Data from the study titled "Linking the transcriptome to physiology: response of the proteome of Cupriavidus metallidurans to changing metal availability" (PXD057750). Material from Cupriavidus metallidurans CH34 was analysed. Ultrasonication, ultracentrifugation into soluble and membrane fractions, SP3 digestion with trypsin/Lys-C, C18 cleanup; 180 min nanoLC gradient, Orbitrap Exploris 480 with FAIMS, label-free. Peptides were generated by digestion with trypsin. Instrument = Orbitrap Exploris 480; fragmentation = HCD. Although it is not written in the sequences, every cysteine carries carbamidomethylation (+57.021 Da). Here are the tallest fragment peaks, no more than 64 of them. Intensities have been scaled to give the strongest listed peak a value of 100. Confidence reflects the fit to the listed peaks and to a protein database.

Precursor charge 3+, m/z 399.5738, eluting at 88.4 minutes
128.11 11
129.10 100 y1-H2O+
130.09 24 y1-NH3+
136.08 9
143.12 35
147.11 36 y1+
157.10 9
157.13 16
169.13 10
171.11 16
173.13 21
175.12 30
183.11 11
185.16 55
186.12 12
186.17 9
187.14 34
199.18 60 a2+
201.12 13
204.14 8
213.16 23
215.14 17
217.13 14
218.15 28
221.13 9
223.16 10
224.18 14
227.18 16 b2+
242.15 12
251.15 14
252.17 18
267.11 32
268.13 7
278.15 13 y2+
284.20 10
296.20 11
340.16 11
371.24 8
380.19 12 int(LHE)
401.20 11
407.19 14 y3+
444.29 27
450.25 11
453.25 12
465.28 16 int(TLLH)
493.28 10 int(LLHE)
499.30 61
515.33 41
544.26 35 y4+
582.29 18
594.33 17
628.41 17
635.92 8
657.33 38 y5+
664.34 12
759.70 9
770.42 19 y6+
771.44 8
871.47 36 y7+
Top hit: ILVTLLHEMK [99%]
Modified residues: none | Molecular formula: C55H97N13O14S | Calculated mass: 1195.6999 Da | Precursor mass error: -0.2 ppm | Protein match: Acetyl-CoA acetyltransferase (Acetoacetyl-CoA thiolase) (phaA, Q1LNN6) | Protein positions: 358-367 | Measured neutral mass: 1195.700 Da
Likely co-fragmented peptide: GLLALVGR, 2+, precursor 399.76. Ions: 171.11 (b2+), 175.12 (y1+), 284.20 (b3+), 444.29 (y4+), 515.33 (y5+), 628.41 (y6+)